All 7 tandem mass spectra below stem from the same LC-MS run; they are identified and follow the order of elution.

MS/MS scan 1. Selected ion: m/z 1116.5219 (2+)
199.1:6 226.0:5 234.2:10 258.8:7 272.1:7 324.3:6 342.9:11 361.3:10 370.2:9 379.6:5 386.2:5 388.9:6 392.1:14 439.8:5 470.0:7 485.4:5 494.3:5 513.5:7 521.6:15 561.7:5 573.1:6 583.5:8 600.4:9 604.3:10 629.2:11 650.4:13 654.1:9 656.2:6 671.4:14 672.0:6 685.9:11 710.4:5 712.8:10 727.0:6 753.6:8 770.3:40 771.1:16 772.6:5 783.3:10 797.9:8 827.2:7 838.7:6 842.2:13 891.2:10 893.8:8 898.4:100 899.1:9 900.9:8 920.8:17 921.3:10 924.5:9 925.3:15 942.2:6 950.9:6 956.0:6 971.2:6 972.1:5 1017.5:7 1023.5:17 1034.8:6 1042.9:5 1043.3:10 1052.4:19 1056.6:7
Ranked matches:
1) ADRDAAAVKPTENNEEESASK, 99%
Share of listed intensity explained: 34%
Fragment annotation:
199.1 6 unassigned
226.0 5 unassigned
234.2 10 y2
258.8 7 unassigned
272.1 7 unassigned
324.3 6 unassigned
342.9 11 unassigned
361.3 10 unassigned
370.2 9 unassigned
379.6 5 unassigned
386.2 5 unassigned
388.9 6 unassigned
392.1 14 y4
439.8 5 unassigned
470.0 7 unassigned
485.4 5 unassigned
494.3 5 unassigned
513.5 7 unassigned
521.6 15 unassigned
561.7 5 unassigned
573.1 6 unassigned
583.5 8 unassigned
600.4 9 b6
604.3 10 unassigned
629.2 11 unassigned
650.4 13 y6
654.1 9 b7-NH3
656.2 6 unassigned
671.4 14 b7
672.0 6 unassigned
685.9 11 unassigned
710.4 5 unassigned
712.8 10 unassigned
727.0 6 unassigned
753.6 8 unassigned
770.3 40 b8
771.1 16 unassigned
772.6 5 unassigned
783.3 10 unassigned
797.9 8 unassigned
827.2 7 unassigned
838.7 6 unassigned
842.2 13 unassigned
891.2 10 unassigned
893.8 8 unassigned
898.4 100 b9
899.1 9 unassigned
900.9 8 unassigned
920.8 17 unassigned
921.3 10 unassigned
924.5 9 unassigned
925.3 15 unassigned
942.2 6 unassigned
950.9 6 unassigned
956.0 6 unassigned
971.2 6 unassigned
972.1 5 unassigned
1017.5 7 unassigned
1023.5 17 y19++
1034.8 6 unassigned
1042.9 5 unassigned
1043.3 10 unassigned
1052.4 19 unassigned
1056.6 7 unassigned

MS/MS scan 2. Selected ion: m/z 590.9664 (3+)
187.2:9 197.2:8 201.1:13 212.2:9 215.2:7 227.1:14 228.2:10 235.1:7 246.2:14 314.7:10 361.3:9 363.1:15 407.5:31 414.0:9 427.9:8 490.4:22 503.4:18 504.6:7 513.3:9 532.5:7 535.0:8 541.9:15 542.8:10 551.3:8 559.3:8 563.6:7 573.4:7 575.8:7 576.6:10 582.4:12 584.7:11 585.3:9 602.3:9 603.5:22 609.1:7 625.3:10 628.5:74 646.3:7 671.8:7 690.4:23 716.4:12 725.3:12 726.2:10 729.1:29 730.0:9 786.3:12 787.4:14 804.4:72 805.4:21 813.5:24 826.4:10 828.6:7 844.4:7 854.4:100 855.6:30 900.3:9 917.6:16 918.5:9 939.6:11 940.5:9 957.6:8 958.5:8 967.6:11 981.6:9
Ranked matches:
1) NRIEDPEINSIEDVK, 99%
Share of listed intensity explained: 49%
Fragment annotation:
187.2 9 unassigned
197.2 8 unassigned
201.1 13 unassigned
212.2 9 unassigned
215.2 7 unassigned
227.1 14 unassigned
228.2 10 unassigned
235.1 7 unassigned
246.2 14 y2
314.7 10 b5++
361.3 9 y3
363.1 15 unassigned
407.5 31 unassigned
414.0 9 unassigned
427.9 8 b7++
490.4 22 y4
503.4 18 unassigned
504.6 7 unassigned
513.3 9 b4
532.5 7 b9-H2O++
535.0 8 unassigned
541.9 15 unassigned
542.8 10 unassigned
551.3 8 unassigned
559.3 8 unassigned
563.6 7 y10-H2O++
573.4 7 unassigned
575.8 7 unassigned
576.6 10 unassigned
582.4 12 unassigned
584.7 11 unassigned
585.3 9 unassigned
602.3 9 unassigned
603.5 22 y5
609.1 7 unassigned
625.3 10 unassigned
628.5 74 b5
646.3 7 unassigned
671.8 7 unassigned
690.4 23 y6
716.4 12 unassigned
725.3 12 b6
726.2 10 unassigned
729.1 29 unassigned
730.0 9 unassigned
786.3 12 unassigned
787.4 14 unassigned
804.4 72 y7
805.4 21 y7 M+1
813.5 24 unassigned
826.4 10 unassigned
828.6 7 unassigned
844.4 7 unassigned
854.4 100 b7
855.6 30 b7 M+1
900.3 9 unassigned
917.6 16 y8
918.5 9 y8 M+1
939.6 11 unassigned
940.5 9 unassigned
957.6 8 unassigned
958.5 8 unassigned
967.6 11 b8
981.6 9 unassigned

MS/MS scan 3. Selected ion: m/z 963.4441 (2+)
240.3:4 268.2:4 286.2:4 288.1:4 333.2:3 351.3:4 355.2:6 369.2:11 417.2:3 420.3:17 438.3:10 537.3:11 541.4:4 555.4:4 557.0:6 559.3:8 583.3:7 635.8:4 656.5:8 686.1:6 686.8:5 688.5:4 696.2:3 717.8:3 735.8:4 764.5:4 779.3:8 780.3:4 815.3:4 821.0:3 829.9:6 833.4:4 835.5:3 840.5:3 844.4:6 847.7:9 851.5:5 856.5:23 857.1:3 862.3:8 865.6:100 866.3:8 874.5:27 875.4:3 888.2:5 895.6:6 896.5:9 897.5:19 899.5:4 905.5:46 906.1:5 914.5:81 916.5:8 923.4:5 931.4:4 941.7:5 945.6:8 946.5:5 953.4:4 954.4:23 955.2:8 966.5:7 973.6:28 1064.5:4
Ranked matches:
1) [Gln->pyro-Glu]-QGVTSVTC[Carbamidomethyl]HGGYLYSTGR, 99%
Share of listed intensity explained: 22%
Fragment annotation:
240.3 4 unassigned
268.2 4 b3
286.2 4 unassigned
288.1 4 unassigned
333.2 3 y3
351.3 4 b4-H2O
355.2 6 unassigned
369.2 11 b4
417.2 3 unassigned
420.3 17 y4
438.3 10 b5-H2O
537.3 11 b6-H2O
541.4 4 unassigned
555.4 4 b6
557.0 6 unassigned
559.3 8 unassigned
583.3 7 y5
635.8 4 y11++
656.5 8 unassigned
686.1 6 unassigned
686.8 5 unassigned
688.5 4 unassigned
696.2 3 unassigned
717.8 3 unassigned
735.8 4 unassigned
764.5 4 unassigned
779.3 8 unassigned
780.3 4 unassigned
815.3 4 unassigned
821.0 3 unassigned
829.9 6 y15++
833.4 4 unassigned
835.5 3 unassigned
840.5 3 unassigned
844.4 6 unassigned
847.7 9 unassigned
851.5 5 unassigned
856.5 23 unassigned
857.1 3 unassigned
862.3 8 unassigned
865.6 100 unassigned
866.3 8 unassigned
874.5 27 unassigned
875.4 3 unassigned
888.2 5 unassigned
895.6 6 unassigned
896.5 9 unassigned
897.5 19 unassigned
899.5 4 unassigned
905.5 46 unassigned
906.1 5 unassigned
914.5 81 unassigned
916.5 8 y8
923.4 5 unassigned
931.4 4 unassigned
941.7 5 unassigned
945.6 8 unassigned
946.5 5 unassigned
953.4 4 b9
954.4 23 precursor-H2O++
955.2 8 unassigned
966.5 7 unassigned
973.6 28 y9
1064.5 4 unassigned

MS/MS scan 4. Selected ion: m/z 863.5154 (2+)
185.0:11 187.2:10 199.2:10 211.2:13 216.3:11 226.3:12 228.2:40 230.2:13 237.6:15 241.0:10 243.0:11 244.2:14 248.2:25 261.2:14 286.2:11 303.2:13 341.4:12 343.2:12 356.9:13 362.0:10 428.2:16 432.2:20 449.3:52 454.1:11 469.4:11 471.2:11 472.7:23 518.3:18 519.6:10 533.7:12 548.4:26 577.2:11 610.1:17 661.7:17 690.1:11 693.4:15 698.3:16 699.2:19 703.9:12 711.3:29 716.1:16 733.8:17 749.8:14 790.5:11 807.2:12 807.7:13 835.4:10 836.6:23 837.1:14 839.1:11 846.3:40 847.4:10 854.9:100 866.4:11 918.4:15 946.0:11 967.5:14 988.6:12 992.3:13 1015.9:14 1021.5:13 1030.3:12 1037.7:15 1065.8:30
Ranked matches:
1) LNILTRPSGILVSNTK, 99%
Share of listed intensity explained: 35%
Fragment annotation:
185.0 11 unassigned
187.2 10 unassigned
199.2 10 unassigned
211.2 13 b2-NH3
216.3 11 unassigned
226.3 12 unassigned
228.2 40 b2
230.2 13 y2-H2O
237.6 15 unassigned
241.0 10 unassigned
243.0 11 unassigned
244.2 14 unassigned
248.2 25 y2
261.2 14 unassigned
286.2 11 unassigned
303.2 13 unassigned
341.4 12 b3
343.2 12 unassigned
356.9 13 unassigned
362.0 10 unassigned
428.2 16 unassigned
432.2 20 unassigned
449.3 52 y4
454.1 11 unassigned
469.4 11 unassigned
471.2 11 unassigned
472.7 23 unassigned
518.3 18 unassigned
519.6 10 unassigned
533.7 12 unassigned
548.4 26 y5
577.2 11 unassigned
610.1 17 unassigned
661.7 17 unassigned
690.1 11 unassigned
693.4 15 b6-H2O or y13++
698.3 16 unassigned
699.2 19 unassigned
703.9 12 unassigned
711.3 29 unassigned
716.1 16 unassigned
733.8 17 unassigned
749.8 14 unassigned
790.5 11 b7-H2O
807.2 12 y15++
807.7 13 unassigned
835.4 10 unassigned
836.6 23 unassigned
837.1 14 unassigned
839.1 11 unassigned
846.3 40 unassigned
847.4 10 unassigned
854.9 100 precursor-H2O++
866.4 11 unassigned
918.4 15 y9
946.0 11 unassigned
967.5 14 unassigned
988.6 12 unassigned
992.3 13 unassigned
1015.9 14 y10
1021.5 13 unassigned
1030.3 12 unassigned
1037.7 15 unassigned
1065.8 30 b10

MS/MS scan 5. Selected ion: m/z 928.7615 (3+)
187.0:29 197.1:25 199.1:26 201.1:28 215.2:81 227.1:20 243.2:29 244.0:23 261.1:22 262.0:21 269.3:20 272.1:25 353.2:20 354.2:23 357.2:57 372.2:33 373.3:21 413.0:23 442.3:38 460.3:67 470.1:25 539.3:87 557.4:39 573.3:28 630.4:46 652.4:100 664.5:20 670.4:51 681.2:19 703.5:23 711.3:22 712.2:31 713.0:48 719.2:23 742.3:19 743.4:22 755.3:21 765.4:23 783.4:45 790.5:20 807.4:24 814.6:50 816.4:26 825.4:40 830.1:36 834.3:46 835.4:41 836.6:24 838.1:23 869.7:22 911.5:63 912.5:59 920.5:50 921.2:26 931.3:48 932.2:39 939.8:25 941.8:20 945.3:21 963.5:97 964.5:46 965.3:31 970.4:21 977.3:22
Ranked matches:
1) ELENIEEHQSVDIATLEDEAEENK, 90%
Share of listed intensity explained: 26%
Fragment annotation:
187.0 29 unassigned
197.1 25 unassigned
199.1 26 unassigned
201.1 28 unassigned
215.2 81 a2
227.1 20 unassigned
243.2 29 b2 or y2-H2O
244.0 23 unassigned
261.1 22 y2
262.0 21 unassigned
269.3 20 unassigned
272.1 25 unassigned
353.2 20 unassigned
354.2 23 b3-H2O
357.2 57 unassigned
372.2 33 b3
373.3 21 unassigned
413.0 23 unassigned
442.3 38 unassigned
460.3 67 unassigned
470.1 25 unassigned
539.3 87 unassigned
557.4 39 unassigned
573.3 28 y5-NH3
630.4 46 unassigned
652.4 100 unassigned
664.5 20 unassigned
670.4 51 unassigned
681.2 19 y12++
703.5 23 b12-H2O++
711.3 22 b6-NH3
712.2 31 b12++
713.0 48 unassigned
719.2 23 y6
742.3 19 unassigned
743.4 22 unassigned
755.3 21 unassigned
765.4 23 unassigned
783.4 45 unassigned
790.5 20 unassigned
807.4 24 unassigned
814.6 50 unassigned
816.4 26 y7-H2O
825.4 40 unassigned
830.1 36 unassigned
834.3 46 y7
835.4 41 unassigned
836.6 24 unassigned
838.1 23 unassigned
869.7 22 unassigned
911.5 63 b16++
912.5 59 unassigned
920.5 50 unassigned
921.2 26 unassigned
931.3 48 unassigned
932.2 39 unassigned
939.8 25 unassigned
941.8 20 unassigned
945.3 21 y8-H2O
963.5 97 y8
964.5 46 unassigned
965.3 31 unassigned
970.4 21 unassigned
977.3 22 unassigned

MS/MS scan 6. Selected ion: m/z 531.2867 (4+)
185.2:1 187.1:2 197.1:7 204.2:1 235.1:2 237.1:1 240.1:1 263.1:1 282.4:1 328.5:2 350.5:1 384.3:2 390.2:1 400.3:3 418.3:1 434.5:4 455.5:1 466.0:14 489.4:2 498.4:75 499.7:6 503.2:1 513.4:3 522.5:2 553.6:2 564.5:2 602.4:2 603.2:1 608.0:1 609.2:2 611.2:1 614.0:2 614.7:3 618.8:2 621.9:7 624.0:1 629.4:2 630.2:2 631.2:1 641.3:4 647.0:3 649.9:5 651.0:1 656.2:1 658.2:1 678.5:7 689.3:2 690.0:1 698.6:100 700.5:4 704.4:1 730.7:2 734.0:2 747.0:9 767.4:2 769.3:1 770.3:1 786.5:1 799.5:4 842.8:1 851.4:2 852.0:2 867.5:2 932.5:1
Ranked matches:
1) ALVHSMQIDFIHQLVQSR, 99%
Share of listed intensity explained: 28%
Fragment annotation:
185.2 1 unassigned
187.1 2 unassigned
197.1 7 unassigned
204.2 1 unassigned
235.1 2 unassigned
237.1 1 unassigned
240.1 1 unassigned
263.1 1 unassigned
282.4 1 unassigned
328.5 2 unassigned
350.5 1 unassigned
384.3 2 unassigned
390.2 1 unassigned
400.3 3 unassigned
418.3 1 unassigned
434.5 4 unassigned
455.5 1 unassigned
466.0 14 unassigned
489.4 2 unassigned
498.4 75 b9++
499.7 6 unassigned
503.2 1 unassigned
513.4 3 unassigned
522.5 2 unassigned
553.6 2 unassigned
564.5 2 y9++
602.4 2 y5
603.2 1 unassigned
608.0 1 unassigned
609.2 2 unassigned
611.2 1 unassigned
614.0 2 unassigned
614.7 3 unassigned
618.8 2 unassigned
621.9 7 y10++
624.0 1 unassigned
629.4 2 unassigned
630.2 2 unassigned
631.2 1 unassigned
641.3 4 unassigned
647.0 3 unassigned
649.9 5 unassigned
651.0 1 unassigned
656.2 1 unassigned
658.2 1 unassigned
678.5 7 unassigned
689.3 2 unassigned
690.0 1 unassigned
698.6 100 unassigned
700.5 4 unassigned
704.4 1 unassigned
730.7 2 unassigned
734.0 2 unassigned
747.0 9 unassigned
767.4 2 b7
769.3 1 unassigned
770.3 1 unassigned
786.5 1 unassigned
799.5 4 unassigned
842.8 1 unassigned
851.4 2 unassigned
852.0 2 unassigned
867.5 2 y7
932.5 1 unassigned

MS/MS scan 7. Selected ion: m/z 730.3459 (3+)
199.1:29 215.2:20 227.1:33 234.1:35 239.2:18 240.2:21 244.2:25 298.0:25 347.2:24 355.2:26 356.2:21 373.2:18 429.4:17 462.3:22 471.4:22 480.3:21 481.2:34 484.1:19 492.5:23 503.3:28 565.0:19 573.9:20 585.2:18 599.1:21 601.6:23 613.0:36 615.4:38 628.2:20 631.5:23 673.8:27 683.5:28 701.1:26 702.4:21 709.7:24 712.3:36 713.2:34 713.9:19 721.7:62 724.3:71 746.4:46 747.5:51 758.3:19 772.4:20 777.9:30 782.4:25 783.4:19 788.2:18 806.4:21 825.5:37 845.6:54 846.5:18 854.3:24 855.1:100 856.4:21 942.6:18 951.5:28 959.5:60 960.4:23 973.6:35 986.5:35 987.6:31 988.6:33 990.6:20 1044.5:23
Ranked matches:
1) EDQC[Carbamidomethyl]LTPEAWNVDQGVISK, 99%
Share of listed intensity explained: 32%
Fragment annotation:
199.1 29 unassigned
215.2 20 unassigned
227.1 33 b2-H2O
234.1 35 y2
239.2 18 unassigned
240.2 21 unassigned
244.2 25 unassigned
298.0 25 unassigned
347.2 24 y3
355.2 26 b3-H2O
356.2 21 unassigned
373.2 18 b3
429.4 17 unassigned
462.3 22 unassigned
471.4 22 unassigned
480.3 21 y9++
481.2 34 unassigned
484.1 19 unassigned
492.5 23 unassigned
503.3 28 y5
565.0 19 unassigned
573.9 20 unassigned
585.2 18 unassigned
599.1 21 unassigned
601.6 23 unassigned
613.0 36 unassigned
615.4 38 unassigned
628.2 20 unassigned
631.5 23 y6
673.8 27 unassigned
683.5 28 unassigned
701.1 26 unassigned
702.4 21 unassigned
709.7 24 unassigned
712.3 36 unassigned
713.2 34 unassigned
713.9 19 unassigned
721.7 62 y13++
724.3 71 precursor-H2O+++
746.4 46 y7
747.5 51 unassigned
758.3 19 unassigned
772.4 20 y14++
777.9 30 unassigned
782.4 25 unassigned
783.4 19 unassigned
788.2 18 unassigned
806.4 21 unassigned
825.5 37 unassigned
845.6 54 y8
846.5 18 y8 M+1
854.3 24 unassigned
855.1 100 unassigned
856.4 21 unassigned
942.6 18 unassigned
951.5 28 unassigned
959.5 60 y9
960.4 23 y9 M+1
973.6 35 unassigned
986.5 35 unassigned
987.6 31 unassigned
988.6 33 unassigned
990.6 20 unassigned
1044.5 23 b9

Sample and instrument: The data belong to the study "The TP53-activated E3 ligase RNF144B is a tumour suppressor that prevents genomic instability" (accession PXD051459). organism=Mus musculus. Experimental condition: material: oncogene-expressing (E1A, HRas G12V) mouse embryonic fibroblasts; genotype: Rnf144b knockdown (shRNA); medium: DMEM with 10% FBS. Proteins were cut into peptides with trypsin. Instrument and fragmentation method: Orbitrap Eclipse, HCD. Fragment m/z values are accurate only to about 0.5.